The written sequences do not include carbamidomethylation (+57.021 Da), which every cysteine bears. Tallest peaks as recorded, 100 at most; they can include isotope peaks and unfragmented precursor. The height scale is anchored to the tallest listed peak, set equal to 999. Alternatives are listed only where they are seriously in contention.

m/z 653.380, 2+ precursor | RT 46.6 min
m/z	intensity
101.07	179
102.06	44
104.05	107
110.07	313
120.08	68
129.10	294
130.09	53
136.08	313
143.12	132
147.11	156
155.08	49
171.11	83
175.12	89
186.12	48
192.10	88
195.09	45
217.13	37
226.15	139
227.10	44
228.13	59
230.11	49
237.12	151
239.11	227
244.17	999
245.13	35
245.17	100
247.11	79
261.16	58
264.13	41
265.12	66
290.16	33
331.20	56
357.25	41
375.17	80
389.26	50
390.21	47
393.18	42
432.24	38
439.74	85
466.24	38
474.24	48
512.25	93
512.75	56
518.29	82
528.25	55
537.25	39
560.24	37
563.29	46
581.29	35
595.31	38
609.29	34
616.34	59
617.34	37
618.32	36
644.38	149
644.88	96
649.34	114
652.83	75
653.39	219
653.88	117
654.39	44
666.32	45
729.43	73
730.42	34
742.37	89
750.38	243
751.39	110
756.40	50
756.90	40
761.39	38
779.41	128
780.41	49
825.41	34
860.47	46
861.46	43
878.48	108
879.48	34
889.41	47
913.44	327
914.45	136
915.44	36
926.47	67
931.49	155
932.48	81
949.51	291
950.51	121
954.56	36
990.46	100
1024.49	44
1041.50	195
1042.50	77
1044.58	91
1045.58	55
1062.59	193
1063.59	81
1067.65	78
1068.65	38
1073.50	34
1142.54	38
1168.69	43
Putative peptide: HTIQEGLVAIPK (prob. 99%)
Bonds covered: 10 of 11
Source protein: NADP-dependent oxidoreductase domain-containing protein (A0A7M7G3Z9)
Measured neutral mass: 1304.745 Da
Order taken from the database: Q4-E5
Fragment assignments: 101.07 immonium Q; 102.06 immonium E; 110.07 immonium H; 129.10 y1-H2O; 130.09 y1-NH3; 147.11 y1; 226.15 y2-H2O; 239.11 b2; 244.17 y2; 245.17 y2 M+1; 357.25 y3; 390.21 b7++; 439.74 b8++; 609.29 b5; 644.38 p-H2O++; 644.88 p-H2O++ M+1; 666.32 b6; 761.39 b7-H2O; 779.41 b7; 780.41 b7 M+1; 860.47 b8-H2O; 861.46 b8-NH3; 878.48 b8; 879.48 b8 M+1; 931.49 b9-H2O; 932.48 b9-NH3; 949.51 b9; 950.51 b9 M+1; 954.56 y9; 1044.58 b10-H2O; 1045.58 b10-H2O M+1; 1062.59 b10; 1063.59 b10 M+1; 1067.65 y10; 1068.65 y10 M+1; 1168.69 y11
Apparently also in the isolation window: GLM[Oxidation]TM[Oxidation]FYTSPK/2 at m/z 654.30, with 171.11 b2; 331.20 y3; 432.24 y4; 595.31 y5; 742.37 y6; 889.41 y7; 990.46 y8

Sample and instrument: Organism of origin: Nasonia vitripennis. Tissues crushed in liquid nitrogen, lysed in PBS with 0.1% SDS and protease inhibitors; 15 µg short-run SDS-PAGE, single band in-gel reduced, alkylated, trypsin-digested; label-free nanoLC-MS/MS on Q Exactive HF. Proteolysis: trypsin. Data were collected on Q Exactive HF.